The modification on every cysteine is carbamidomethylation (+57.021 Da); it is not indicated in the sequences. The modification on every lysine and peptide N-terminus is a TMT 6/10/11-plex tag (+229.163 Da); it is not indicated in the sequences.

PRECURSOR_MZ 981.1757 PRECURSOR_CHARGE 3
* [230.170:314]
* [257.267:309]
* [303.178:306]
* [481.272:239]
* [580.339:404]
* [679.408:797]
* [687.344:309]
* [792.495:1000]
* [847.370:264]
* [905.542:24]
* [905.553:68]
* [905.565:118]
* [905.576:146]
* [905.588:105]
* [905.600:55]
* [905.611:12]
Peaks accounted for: 230.170 whole tag, 303.178 y2, 481.272 b2, 580.339 b3, 679.408 b4, 687.344 y6, 792.495 b5, 847.370 y7, 905.576 b6
Proposed peptides:
1) HNVVLIPFGGGTSVSSALECPSAEQR 90%
Modified residues: only the fixed ones
Molecular formula: C124[13C]4H206N35[15N]O41S
Precursor mass error: +2.9 ppm
Explained intensity: 85%
Cleavages seen: 8 of 25
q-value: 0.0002
Protein match: Alkylglycerone-phosphate synthase (MGAL_10B028680, A0A8B6D7H3)
Residues: 188-213
Precursor neutral mass: 2940.505 Da
Residues whose order the peaks leave open: H1-N2, P7-E19, P21-E24, Q25-R26

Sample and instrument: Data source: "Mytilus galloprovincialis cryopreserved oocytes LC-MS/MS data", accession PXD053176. The sample was sourced from Mytilus galloprovincialis. Conditions of this sample: material: oocytes; multiplexed conditions: seawater control, DMSO 1.5 M, ethylene glycol 1.5 M, each cryoprotectant with flash freezing or monitored slow freezing; fraction: 6. Digestion: trypsin. Which instrument? LTQ Orbitrap Elite.